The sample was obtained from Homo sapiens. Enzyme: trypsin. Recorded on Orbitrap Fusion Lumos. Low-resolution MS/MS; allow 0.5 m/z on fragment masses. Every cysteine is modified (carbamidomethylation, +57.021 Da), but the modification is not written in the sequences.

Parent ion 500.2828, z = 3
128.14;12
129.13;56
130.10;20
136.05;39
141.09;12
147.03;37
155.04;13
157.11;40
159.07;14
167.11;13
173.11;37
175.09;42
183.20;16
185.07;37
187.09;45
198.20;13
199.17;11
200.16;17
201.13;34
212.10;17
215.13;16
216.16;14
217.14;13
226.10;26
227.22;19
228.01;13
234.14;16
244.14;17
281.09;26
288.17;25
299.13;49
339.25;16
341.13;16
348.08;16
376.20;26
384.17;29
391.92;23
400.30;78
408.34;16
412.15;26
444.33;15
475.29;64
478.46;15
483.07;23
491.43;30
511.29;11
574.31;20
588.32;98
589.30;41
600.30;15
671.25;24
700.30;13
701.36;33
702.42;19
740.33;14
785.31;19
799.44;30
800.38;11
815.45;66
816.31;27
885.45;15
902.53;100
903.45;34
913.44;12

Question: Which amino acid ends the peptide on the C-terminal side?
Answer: K (lysine).

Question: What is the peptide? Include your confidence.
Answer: RLAAAEETAVSPRK [confident]

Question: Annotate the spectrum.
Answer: y3 (400.30); a1 or y1-H2O (129.13); y1 (147.03); b4 (412.15); b5 (483.07); y4^2 (244.14); b3 (341.13); y8^2 (444.33); b9 (913.44)